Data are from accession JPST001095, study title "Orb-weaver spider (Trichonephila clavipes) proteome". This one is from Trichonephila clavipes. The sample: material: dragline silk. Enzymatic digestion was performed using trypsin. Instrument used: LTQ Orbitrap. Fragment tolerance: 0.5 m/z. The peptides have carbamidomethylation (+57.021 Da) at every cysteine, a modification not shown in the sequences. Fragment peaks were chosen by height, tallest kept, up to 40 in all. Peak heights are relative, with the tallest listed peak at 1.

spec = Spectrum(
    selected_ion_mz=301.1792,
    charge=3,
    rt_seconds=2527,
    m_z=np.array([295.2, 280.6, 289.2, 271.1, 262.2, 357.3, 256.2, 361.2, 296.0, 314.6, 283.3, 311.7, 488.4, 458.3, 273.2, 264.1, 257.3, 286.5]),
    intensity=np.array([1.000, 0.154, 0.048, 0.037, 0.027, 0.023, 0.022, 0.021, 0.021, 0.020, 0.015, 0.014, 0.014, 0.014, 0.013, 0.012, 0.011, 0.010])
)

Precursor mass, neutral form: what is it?
Evaluating 3 × (m/z − 1.00728) gives 900.516 Da.

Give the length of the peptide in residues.
Number of residues: 8.

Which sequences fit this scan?
RVTPSVSR (98%)

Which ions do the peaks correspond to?
m/z 256.2: b2
m/z 262.2: y2
m/z 271.1: b5 2+
m/z 295.2: prec-H2O 3+
m/z 357.3: b3
m/z 361.2: y3